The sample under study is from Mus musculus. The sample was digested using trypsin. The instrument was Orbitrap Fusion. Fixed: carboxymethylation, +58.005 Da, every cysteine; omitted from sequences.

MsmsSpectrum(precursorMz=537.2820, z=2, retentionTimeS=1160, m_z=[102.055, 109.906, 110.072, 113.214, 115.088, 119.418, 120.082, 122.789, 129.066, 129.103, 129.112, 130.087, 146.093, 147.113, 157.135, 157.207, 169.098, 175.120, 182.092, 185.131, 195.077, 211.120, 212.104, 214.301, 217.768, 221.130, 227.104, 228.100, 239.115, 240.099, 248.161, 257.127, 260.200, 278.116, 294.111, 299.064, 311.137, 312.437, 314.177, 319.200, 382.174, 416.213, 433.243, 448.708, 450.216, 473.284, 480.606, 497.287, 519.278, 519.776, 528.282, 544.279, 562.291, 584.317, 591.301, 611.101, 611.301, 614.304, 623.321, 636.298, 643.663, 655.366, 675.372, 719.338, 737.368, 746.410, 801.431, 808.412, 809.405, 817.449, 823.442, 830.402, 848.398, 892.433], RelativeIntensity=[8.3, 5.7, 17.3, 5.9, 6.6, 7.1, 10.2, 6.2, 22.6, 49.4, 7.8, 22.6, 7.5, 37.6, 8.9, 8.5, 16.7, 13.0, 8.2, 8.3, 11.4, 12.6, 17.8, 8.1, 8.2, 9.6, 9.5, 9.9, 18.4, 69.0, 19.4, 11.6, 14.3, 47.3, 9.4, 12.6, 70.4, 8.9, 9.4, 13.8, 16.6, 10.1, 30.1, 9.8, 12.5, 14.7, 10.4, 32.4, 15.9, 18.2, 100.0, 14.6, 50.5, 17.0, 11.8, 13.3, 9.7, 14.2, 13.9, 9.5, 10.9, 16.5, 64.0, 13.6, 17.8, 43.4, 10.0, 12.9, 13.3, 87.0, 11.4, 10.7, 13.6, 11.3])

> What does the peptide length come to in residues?
10 residues.

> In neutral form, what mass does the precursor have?
Subtract 1.00728 from the m/z and multiply the result by 2: 1072.549 Da.

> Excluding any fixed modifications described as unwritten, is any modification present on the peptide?
No, nothing to report.

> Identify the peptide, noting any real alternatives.
QQAALENATK
Conf.: 99%

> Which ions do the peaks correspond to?
528.282 → parent-H2O++
817.449 → y8
311.137 → b3-NH3
240.099 → b2-NH3
675.372 → y6
562.291 → y5
129.103 → y1-H2O
746.410 → y7
147.113 → y1
433.243 → y4
130.087 → y1-NH3
248.161 → y2
239.115 → b2-H2O
737.368 → b7-H2O
382.174 → b4-NH3
544.279 → y5-H2O
623.321 → b6-H2O
319.200 → y3
808.412 → b8-H2O
257.127 → b2
416.213 → y4-NH3
157.135 → internal-AL-CO
185.131 → internal-AL
102.055 → immonium E

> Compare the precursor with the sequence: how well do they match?
The deviation from the calculated m/z of 537.2829 is -1.7 ppm.

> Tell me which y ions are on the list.
y1, y2, y3, y4, y5, y6, y7 and y8.